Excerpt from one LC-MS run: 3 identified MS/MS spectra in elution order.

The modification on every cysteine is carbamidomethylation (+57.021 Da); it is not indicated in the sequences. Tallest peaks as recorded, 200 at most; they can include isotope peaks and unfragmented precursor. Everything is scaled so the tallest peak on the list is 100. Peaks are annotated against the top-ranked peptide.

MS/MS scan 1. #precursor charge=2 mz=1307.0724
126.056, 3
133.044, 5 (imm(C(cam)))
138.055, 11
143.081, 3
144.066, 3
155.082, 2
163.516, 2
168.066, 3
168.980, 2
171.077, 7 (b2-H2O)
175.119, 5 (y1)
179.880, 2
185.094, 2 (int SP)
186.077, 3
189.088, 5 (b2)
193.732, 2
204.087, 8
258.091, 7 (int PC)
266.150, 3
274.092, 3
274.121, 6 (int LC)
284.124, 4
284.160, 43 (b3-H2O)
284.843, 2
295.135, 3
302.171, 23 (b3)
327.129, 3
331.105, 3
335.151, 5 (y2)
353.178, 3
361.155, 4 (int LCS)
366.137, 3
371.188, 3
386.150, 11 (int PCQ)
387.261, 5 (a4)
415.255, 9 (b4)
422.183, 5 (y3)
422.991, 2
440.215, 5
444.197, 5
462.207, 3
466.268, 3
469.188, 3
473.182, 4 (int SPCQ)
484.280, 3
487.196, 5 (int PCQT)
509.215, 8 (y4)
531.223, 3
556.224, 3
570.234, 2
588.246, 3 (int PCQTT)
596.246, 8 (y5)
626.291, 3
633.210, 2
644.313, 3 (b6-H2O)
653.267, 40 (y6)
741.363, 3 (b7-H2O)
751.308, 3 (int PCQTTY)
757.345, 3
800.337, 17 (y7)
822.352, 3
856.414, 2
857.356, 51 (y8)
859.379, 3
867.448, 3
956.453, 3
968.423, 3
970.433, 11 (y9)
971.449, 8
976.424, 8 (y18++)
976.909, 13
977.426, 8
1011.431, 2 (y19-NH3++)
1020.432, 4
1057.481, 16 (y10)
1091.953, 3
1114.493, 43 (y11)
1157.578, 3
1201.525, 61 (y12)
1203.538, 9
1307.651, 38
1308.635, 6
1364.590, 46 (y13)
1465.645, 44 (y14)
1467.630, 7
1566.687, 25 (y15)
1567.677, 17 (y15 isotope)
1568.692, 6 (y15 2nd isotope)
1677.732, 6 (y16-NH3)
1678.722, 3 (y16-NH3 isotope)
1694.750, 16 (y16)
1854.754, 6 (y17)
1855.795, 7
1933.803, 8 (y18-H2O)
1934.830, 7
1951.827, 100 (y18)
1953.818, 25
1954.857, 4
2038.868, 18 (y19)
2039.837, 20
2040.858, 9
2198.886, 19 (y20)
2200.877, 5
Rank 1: TSLLCSPCQTTYSGSLGFGSSSCR (very strong)

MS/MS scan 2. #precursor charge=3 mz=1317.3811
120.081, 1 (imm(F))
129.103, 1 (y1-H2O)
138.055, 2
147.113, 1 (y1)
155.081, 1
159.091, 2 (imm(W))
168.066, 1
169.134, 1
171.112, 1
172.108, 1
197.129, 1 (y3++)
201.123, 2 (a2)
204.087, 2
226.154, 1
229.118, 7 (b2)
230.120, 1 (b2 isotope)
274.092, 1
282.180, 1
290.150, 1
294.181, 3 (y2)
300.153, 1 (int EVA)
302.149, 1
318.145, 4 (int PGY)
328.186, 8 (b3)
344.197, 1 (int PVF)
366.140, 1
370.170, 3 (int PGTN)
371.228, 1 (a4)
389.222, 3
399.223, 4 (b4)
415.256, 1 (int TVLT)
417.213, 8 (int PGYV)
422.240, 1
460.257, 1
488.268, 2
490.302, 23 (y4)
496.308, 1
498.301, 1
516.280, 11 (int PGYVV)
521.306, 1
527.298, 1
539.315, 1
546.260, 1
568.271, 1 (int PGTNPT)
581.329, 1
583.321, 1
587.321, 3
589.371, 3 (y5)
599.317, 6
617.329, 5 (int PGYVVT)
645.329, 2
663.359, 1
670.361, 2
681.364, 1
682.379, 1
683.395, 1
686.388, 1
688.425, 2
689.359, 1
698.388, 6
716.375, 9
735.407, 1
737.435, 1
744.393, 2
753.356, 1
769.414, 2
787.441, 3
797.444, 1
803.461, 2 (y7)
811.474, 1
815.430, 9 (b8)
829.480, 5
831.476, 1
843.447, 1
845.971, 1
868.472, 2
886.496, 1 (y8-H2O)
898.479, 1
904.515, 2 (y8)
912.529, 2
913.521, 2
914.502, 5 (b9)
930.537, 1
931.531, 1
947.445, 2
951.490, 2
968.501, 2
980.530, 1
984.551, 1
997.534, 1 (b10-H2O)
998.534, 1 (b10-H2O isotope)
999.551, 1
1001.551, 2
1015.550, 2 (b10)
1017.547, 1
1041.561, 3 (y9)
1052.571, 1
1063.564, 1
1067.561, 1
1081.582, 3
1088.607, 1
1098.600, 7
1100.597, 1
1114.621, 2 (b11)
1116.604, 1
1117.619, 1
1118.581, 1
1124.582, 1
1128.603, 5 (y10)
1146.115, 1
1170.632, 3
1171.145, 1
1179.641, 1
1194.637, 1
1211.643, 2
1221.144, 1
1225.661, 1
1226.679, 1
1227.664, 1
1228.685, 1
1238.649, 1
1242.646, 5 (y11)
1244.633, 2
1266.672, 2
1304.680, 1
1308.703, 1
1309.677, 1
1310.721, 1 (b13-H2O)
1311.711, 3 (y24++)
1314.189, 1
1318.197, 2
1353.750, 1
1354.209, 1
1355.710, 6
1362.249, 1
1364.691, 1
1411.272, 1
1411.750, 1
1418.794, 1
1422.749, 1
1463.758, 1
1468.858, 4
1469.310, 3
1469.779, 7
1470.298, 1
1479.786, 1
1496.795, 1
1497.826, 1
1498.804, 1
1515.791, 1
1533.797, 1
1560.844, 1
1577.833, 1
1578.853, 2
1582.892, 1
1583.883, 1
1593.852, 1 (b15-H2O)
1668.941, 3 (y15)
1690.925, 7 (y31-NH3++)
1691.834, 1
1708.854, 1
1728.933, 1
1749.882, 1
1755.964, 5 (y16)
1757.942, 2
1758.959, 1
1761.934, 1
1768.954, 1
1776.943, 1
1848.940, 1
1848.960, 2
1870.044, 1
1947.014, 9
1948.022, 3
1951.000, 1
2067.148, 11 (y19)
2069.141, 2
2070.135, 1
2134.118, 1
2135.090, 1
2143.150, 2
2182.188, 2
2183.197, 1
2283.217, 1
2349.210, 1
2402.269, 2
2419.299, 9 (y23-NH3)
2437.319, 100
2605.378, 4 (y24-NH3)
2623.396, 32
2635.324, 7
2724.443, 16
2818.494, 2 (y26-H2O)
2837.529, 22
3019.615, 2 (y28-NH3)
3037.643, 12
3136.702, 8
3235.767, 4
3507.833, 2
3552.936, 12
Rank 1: VEVAPGYVVTVLTWPGTNPTLSSILLNSHTDVVPVFK (very strong)

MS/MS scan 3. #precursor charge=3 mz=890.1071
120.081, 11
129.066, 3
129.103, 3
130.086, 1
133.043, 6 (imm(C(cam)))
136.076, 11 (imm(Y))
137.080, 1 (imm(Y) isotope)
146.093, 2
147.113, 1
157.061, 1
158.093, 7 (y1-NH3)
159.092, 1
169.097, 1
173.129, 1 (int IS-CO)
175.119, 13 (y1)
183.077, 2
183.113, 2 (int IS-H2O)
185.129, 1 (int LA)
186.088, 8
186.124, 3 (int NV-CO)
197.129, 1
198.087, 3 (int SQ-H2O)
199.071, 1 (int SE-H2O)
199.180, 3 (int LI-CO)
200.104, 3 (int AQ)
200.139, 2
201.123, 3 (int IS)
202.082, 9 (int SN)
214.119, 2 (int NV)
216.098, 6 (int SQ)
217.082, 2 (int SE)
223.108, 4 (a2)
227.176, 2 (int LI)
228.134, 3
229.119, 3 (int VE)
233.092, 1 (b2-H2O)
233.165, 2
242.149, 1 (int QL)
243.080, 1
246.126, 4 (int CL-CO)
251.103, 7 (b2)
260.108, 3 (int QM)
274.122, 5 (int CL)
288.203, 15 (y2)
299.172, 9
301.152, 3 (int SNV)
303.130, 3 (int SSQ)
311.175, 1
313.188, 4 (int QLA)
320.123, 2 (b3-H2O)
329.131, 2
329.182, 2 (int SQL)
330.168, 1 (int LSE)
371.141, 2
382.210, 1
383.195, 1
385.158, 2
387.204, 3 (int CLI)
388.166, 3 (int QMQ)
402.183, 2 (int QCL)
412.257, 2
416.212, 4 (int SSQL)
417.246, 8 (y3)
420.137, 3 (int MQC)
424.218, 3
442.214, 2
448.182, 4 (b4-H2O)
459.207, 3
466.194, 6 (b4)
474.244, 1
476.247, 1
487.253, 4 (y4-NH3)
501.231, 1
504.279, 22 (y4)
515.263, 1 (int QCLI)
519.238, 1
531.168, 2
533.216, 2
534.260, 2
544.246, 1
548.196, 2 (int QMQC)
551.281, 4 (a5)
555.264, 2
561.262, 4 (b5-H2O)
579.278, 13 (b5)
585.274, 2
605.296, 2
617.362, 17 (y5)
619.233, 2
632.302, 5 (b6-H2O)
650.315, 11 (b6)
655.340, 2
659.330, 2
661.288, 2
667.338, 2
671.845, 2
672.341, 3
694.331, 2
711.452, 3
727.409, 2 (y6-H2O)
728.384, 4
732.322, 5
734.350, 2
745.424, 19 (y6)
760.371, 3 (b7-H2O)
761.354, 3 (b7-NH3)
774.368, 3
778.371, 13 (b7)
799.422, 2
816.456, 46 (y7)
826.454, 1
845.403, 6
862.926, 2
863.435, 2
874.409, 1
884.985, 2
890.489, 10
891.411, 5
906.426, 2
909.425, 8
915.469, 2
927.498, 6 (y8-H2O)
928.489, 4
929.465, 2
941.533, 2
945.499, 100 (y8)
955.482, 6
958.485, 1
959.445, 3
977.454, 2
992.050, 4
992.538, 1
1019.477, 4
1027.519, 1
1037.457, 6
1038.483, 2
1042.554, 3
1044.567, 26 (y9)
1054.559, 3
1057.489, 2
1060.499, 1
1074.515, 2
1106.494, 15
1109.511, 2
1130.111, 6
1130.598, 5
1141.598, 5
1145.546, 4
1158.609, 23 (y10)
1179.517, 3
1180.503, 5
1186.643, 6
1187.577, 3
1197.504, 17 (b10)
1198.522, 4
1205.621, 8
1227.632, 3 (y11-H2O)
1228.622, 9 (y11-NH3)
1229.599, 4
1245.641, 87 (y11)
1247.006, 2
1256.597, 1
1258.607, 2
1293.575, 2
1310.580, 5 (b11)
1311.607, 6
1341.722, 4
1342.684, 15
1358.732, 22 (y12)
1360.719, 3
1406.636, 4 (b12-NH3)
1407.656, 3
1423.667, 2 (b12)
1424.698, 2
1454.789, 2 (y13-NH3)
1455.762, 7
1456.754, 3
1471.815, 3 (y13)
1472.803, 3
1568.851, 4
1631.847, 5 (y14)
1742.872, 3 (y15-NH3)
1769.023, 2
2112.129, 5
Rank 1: YSSQLAQMQCLISNVEAQLSEIR (very strong)

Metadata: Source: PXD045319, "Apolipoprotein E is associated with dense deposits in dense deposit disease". Organism(s): Homo sapiens. Recorded for this sample: material: laser-microdissected glomeruli (FFPE kidney biopsy). Proteolysis: trypsin.